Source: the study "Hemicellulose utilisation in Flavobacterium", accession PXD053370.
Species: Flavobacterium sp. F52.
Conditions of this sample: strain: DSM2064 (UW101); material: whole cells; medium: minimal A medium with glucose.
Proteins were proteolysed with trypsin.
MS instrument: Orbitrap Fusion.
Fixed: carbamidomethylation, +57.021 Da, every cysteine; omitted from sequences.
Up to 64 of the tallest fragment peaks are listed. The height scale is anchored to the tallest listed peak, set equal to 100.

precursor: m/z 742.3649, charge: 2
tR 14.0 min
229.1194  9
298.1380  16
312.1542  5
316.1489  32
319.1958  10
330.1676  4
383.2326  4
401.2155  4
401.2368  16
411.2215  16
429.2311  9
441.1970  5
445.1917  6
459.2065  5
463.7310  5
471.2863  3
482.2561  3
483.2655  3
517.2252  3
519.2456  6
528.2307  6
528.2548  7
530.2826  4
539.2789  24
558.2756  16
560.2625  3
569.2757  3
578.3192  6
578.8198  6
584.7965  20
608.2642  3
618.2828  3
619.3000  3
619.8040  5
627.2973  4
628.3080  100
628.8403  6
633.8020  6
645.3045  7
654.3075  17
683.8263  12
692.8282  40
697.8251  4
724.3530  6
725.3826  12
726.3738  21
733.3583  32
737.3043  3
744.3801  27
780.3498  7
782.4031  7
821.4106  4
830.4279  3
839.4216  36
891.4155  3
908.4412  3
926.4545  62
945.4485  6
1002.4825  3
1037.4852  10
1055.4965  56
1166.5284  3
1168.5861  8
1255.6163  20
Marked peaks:
229.1194 → b2
298.1380 → b3-H2O
312.1542 → internal-ESI-H2O
316.1489 → b3
319.1958 → y3
330.1676 → internal-ESI
401.2368 → a4
411.2215 → b4-H2O
429.2311 → b4
459.2065 → internal-ESIE
463.7310 → y9++
482.2561 → y4
519.2456 → y10-H2O++
528.2548 → y10++
530.2826 → a5
539.2789 → y5
558.2756 → b5
584.7965 → y11++
619.3000 → y12-H2O++
619.8040 → y12-NH3++
627.2973 → b6-H2O
628.3080 → y12++
633.8020 → b12++
645.3045 → b6
654.3075 → y6
683.8263 → y13-H2O++
692.8282 → y13++
733.3583 → precursor-H2O++
782.4031 → y7
821.4106 → y8-H2O
830.4279 → b8
839.4216 → y8
908.4412 → y9-H2O
926.4545 → y9
945.4485 → b9
1002.4825 → b10
1037.4852 → y10-H2O
1055.4965 → y10
1168.5861 → y11
1255.6163 → y12
Suggested sequence: VESIESGKDGYTAK (confidence 99%)
Mods: none
Formula: C63H102N16O25
Matched intensity: 81%
Bond coverage: 12 of 13
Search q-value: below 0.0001